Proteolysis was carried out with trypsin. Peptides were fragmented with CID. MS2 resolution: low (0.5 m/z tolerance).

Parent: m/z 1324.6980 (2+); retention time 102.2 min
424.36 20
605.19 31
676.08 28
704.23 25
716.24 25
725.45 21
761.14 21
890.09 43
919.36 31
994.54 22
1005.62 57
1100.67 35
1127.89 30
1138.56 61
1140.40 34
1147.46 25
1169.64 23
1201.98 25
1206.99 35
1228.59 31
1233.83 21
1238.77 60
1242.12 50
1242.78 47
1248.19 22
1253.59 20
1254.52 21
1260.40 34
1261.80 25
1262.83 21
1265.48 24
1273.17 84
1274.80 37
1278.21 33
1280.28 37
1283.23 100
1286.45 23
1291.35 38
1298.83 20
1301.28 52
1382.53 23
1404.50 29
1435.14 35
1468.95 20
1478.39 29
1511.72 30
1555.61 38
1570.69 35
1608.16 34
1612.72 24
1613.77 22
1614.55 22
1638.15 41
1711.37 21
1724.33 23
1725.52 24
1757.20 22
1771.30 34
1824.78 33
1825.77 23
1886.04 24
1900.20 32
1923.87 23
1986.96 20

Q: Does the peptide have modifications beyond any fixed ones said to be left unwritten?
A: Negative.

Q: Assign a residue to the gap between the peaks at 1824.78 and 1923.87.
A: Observed 99.09, residue mass 99.07, matched to valine (V).

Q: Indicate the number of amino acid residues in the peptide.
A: The peptide has 25 residues.

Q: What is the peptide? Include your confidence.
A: {"IAAVPSSVVVLTEETFDSVVLDETK": 0.99}

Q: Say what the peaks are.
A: y5+ at 605.19; y6+ at 704.23; y8+ at 890.09; y9+ at 1005.62; y11+ at 1253.59; y12+ at 1382.53; y13+ at 1511.72; y14+ at 1612.72; y16+ at 1824.78; y17+ at 1923.87; y21++ at 1147.46; b8+ at 725.45; a5+ at 424.36; y14+ isotope at 1613.77; y16+ isotope at 1825.77